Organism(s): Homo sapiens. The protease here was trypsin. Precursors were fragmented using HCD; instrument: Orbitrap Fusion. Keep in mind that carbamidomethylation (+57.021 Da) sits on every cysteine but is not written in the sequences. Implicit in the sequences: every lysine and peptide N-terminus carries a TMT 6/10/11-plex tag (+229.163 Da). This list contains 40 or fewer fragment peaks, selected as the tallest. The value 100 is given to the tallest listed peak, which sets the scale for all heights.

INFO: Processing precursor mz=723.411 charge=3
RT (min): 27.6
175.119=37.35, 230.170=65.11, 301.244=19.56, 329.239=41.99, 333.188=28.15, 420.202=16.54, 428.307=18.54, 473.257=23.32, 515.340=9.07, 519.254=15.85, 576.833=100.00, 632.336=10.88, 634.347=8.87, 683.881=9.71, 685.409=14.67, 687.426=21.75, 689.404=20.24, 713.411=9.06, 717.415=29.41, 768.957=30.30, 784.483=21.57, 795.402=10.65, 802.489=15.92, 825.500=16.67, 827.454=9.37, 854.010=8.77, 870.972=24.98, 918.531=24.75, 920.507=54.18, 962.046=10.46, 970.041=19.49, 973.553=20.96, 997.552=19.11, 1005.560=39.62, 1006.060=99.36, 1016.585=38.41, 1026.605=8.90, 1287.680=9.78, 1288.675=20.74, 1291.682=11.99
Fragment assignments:
- 576.833: y8++
- 230.170: tag ion
- 920.507: y15++
- 329.239: b1+
- 1016.585: b8+
- 175.119: y1+
- 768.957: b10++
- 717.415: prec-H2O+++
- 333.188: y3+
- 870.972: y14++
- 918.531: b13++
- 687.426: b9++
- 784.483: b6-H2O+
- 689.404: b5+
- 301.244: a1+
- 428.307: b2+
- 825.500: b11++
- 802.489: b6+
- 519.254: y5+
- 632.336: y6+
- 795.402: y7+
- 962.046: b14++
- 683.881: y10++
- 827.454: y13++
- 515.340: b3+
- 634.347: y9++
- 854.010: b12++
Candidates:
  VVSSSIVDKYIGESAR: probable
Mods: only the fixed ones | Chemical formula: C90[13C]8H164N22[15N]2O30 | Monoisotopic mass: 2167.2254 Da | Backbone bonds with an ion: 14 of 15 | Protein match: 26S proteasome regulatory subunit 10B (PSMC6, P62333) | Taxon: Homo sapiens